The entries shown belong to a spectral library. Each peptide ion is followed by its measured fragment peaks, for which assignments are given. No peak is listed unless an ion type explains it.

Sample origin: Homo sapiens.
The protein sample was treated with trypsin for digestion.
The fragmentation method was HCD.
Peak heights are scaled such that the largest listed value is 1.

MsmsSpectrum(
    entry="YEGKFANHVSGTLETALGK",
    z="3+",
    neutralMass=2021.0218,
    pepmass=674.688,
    ions={110.072: (0.13, "imm. H"), 120.082: (0.13, "imm. F"), 129.104: (0.35, "y1-H2O"), 136.077: (0.51, "imm. Y"), 147.114: (0.18, "y1"), 186.125: (0.21, "y2-H2O"), 204.136: (0.26, "y2"), 265.121: (0.42, "a2"), 293.116: (0.34, "b2"), 317.222: (0.13, "y3"), 359.193: (0.22, "int. SGTL"), 460.228: (0.40, "b4-H2O"), 474.226: (0.35, "b8 2+"), 489.308: (0.21, "y5"), 523.763: (0.14, "b9 2+"), 772.921: (0.16, "y15 2+"), 810.391: (0.14, "b7"), 865.472: (0.30, "y17 2+"), 889.503: (0.20, "y9"), 958.523: (0.20, "y10-H2O"), 976.540: (1.00, "y10"), 1075.616: (0.14, "y11")}
)
Probability: 0.99

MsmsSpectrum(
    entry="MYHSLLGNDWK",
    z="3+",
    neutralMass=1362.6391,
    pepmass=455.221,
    ions={104.054: (0.56, "imm. M"), 110.072: (0.52, "imm. H"), 129.103: (0.42, "y1-H2O"), 130.086: (0.19, "y1-NH3"), 136.076: (0.18, "imm. Y"), 147.113: (0.34, "y1"), 159.092: (0.64, "imm. W"), 199.181: (0.42, "int. LL-CO"), 207.088: (0.12, "int. HS-H2O"), 225.099: (0.14, "int. HS"), 227.176: (0.22, "int. LL"), 287.099: (0.21, "int. GND"), 301.130: (0.42, "int. YH"), 316.166: (0.12, "y2-NH3"), 333.192: (0.88, "y2"), 388.163: (0.13, "int. YHS"), 432.170: (0.26, "b3"), 448.221: (0.21, "y3"), 501.192: (0.16, "b4-H2O"), 519.204: (0.25, "b4"), 604.291: (0.12, "a5"), 614.274: (0.29, "b5-H2O"), 619.284: (1.00, "y5"), 632.288: (0.17, "b5"), 732.368: (0.31, "y6"), 932.488: (0.20, "y8")}
)
Probability: 0.99